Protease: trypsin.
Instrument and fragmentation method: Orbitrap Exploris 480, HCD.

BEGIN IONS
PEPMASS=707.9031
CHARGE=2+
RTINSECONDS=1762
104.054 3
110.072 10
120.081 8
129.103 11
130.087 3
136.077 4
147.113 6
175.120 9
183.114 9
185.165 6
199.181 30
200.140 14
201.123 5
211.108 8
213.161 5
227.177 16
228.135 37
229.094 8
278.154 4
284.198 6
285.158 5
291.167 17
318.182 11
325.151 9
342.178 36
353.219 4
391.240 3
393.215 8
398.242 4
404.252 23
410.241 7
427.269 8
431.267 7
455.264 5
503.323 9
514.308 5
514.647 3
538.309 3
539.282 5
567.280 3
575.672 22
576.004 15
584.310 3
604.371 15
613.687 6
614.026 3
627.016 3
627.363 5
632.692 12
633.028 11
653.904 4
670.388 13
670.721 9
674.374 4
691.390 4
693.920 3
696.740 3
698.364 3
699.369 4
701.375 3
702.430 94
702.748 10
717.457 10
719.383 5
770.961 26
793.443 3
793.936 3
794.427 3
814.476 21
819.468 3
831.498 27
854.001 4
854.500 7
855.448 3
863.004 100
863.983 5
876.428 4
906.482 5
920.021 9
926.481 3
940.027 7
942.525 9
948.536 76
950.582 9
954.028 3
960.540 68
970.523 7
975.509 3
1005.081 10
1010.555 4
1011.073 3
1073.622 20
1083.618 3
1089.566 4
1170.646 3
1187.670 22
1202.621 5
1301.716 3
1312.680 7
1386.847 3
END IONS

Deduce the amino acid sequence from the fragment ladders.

Charge 2+ and m/z 707.9031 put the neutral mass of the precursor at 1413.792 Da.

y series, C-terminal end first, starting from the mass of water plus a proton (19.018):
y1 147.113: +128.095 = K
y3 291.167: +144.054 = a mass that would fit G + S
y4 404.252: +113.085 = L/I
y5 503.323: +99.071 = V
y6 604.371: +101.048 = T
y7 717.457: +113.086 = L/I
y8 831.498: +114.041 = N
y9 960.540: +129.042 = E
y10 1073.622: +113.082 = L/I
y11 1187.670: +114.048 = N
y12 1301.716: +114.046 = N
MH+ - last y ion: 113.08 = L/I

b series, N-terminal residue first, counted from a proton (1.007):
b2 228.135: +227.128 = a mass that would fit A + R, or L/I + N, or Q + V
b3 342.178: +114.043 = N
b4 455.264: +113.086 = L/I
b5 584.310: +129.046 = E

What the steps support is LNNLENLTVL(144.054 Da)K; they leave the rest open. Mass does not tell L from I, so L stands for either.

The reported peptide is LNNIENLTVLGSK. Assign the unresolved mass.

The gap of 144.054 is GS, calculated 144.053.
The whole peptide comes to 1413.783 Da, against 1413.792 measured.

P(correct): 99%
Peak annotations:
y1 147.113
y3 291.167
y4 404.252
y5 503.323
y6 604.371
y7 717.457
y8 831.498
y9 960.540
y10 1073.622
y11 1187.670
y12 1301.716
b2 228.135
b3 342.178
b4 455.264
b5 584.310
y1-H2O 129.103
y1-NH3 130.087
y8-NH3 814.476
y9-H2O 942.525
y11-NH3 1170.646
b2-NH3 211.108
b3-NH3 325.151
b5-NH3 567.280
a2 200.140
a4 427.269